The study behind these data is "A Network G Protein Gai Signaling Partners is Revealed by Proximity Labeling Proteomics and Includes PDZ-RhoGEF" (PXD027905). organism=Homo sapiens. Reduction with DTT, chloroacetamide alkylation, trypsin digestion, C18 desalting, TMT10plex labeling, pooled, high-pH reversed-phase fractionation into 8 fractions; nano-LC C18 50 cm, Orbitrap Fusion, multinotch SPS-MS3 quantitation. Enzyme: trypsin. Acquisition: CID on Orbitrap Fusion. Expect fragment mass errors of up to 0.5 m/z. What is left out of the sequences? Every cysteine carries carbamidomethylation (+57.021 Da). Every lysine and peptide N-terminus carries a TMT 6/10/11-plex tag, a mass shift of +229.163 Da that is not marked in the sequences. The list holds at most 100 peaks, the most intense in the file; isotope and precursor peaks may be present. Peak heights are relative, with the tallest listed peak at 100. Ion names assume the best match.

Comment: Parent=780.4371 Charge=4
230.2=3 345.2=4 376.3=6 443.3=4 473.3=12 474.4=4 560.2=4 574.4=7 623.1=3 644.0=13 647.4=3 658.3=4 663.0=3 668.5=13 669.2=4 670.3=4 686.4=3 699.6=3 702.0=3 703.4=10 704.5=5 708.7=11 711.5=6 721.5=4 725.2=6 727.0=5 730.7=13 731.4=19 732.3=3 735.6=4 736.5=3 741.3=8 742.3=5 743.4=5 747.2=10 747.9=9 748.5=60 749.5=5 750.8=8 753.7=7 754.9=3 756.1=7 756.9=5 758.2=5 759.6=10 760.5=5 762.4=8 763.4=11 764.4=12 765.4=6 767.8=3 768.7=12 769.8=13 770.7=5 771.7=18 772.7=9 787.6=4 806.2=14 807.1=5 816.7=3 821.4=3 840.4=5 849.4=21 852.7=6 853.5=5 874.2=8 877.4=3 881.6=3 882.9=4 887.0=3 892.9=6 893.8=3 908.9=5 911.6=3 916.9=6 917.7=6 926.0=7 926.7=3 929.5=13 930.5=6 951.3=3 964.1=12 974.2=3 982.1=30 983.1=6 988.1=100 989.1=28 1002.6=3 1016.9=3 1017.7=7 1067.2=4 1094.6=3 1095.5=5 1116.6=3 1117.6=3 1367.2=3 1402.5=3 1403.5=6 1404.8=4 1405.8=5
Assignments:
m/z 376.3: y1 +K
m/z 473.3: y2 +P
m/z 574.4: y3 +T
m/z 703.4: y4 +E
m/z 929.5: y6 +PE
m/z 644.0: y7^2+ +K
m/z 708.7: y8^2+ +E
m/z 668.5: y11^3+ +TKE
m/z 443.3: b2 +NV
m/z 658.3: b4 +SQ
m/z 787.6: b5 +E
m/z 1116.6: b8 +SLE
m/z 852.7: b11^2+ +TKE
m/z 763.4: b14^3+ +EKP
m/z 806.2: b15^3+ +E
m/z 849.4: b16^3+ +E
m/z 911.6: y6-H2O
m/z 474.4: y2 isotope
m/z 704.5: y4 isotope
m/z 930.5: y6 isotope
m/z 1117.6: b8 isotope
ID: NVSQESLETKEEKPEETPK [very high]
PTMs: only the fixed ones
Molecular formula: C124[13C]16H232N28[15N]4O46
Precursor mass error: -0.8 ppm
Cleavages seen: 12 of 18
Organism: Homo sapiens